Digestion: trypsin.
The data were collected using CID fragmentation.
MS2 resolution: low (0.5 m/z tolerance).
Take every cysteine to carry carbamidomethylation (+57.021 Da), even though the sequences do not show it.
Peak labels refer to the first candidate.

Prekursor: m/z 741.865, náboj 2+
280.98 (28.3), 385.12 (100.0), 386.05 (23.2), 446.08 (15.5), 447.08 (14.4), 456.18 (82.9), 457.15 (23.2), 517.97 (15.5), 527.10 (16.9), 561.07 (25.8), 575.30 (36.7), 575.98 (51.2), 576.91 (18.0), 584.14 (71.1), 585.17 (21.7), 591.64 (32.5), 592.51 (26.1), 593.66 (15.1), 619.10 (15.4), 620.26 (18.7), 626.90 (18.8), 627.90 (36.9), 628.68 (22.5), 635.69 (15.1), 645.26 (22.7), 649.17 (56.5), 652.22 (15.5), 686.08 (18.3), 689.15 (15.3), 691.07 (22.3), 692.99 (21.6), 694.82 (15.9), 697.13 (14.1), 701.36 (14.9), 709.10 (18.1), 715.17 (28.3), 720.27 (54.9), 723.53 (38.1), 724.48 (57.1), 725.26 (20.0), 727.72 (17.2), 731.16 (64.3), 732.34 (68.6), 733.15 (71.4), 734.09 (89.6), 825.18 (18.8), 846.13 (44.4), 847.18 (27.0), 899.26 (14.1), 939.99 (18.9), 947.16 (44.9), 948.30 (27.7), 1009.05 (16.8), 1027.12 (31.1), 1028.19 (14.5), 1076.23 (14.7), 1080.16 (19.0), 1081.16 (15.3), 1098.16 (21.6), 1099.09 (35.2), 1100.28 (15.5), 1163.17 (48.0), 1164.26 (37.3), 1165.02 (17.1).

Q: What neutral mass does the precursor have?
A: Computed: 1481.715 Da. Method: (m/z − 1.00728) × 2.

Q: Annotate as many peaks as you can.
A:
385.12,y3 +PLR
456.18,y4 +A
527.10,y5 +A
584.14,y6 +G
731.16,y7 +F
846.13,y8 +D
947.16,y9 +T
1076.23,y10 +E
1163.17,y11 +S
899.26,b8
1027.12,b10 +GA
1098.16,b11 +A
517.97,b5-18
619.10,b6-18
734.09,b7-18
1009.05,b10-18
1080.16,b11-18
386.05,y3 isotope
457.15,y4 isotope
585.17,y6 isotope
847.18,y8 isotope
948.30,y9 isotope
1028.19,b10 isotope
1081.16,b11-18 isotope
1164.26,y11 isotope

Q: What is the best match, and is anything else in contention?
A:
  YGVSETDFGAAPLR (prob. 0.99)